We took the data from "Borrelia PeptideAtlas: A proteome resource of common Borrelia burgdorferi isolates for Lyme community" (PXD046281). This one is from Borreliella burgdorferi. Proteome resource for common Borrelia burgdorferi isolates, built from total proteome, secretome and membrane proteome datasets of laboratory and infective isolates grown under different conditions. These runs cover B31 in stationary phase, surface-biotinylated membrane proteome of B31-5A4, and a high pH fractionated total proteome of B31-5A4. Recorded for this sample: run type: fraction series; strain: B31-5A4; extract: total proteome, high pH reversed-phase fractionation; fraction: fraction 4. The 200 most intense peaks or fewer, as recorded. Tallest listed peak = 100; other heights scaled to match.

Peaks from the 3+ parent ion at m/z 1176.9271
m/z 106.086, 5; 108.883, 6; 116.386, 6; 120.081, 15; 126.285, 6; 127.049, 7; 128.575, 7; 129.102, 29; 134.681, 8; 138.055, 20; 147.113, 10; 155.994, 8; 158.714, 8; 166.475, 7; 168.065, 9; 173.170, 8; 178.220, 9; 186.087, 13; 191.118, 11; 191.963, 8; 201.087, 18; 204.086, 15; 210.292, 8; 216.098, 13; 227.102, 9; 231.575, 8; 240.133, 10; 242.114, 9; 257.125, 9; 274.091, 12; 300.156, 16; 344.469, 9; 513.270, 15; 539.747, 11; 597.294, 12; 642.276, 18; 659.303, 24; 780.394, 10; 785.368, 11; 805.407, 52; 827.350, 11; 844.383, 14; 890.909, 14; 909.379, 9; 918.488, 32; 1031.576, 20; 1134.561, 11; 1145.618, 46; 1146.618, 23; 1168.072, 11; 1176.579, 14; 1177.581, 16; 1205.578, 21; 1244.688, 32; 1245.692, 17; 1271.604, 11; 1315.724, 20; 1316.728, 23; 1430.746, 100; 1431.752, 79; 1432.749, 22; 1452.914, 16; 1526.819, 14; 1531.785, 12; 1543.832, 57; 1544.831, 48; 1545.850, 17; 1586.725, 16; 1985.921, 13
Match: unassigned
Observed mass: 3527.759 Da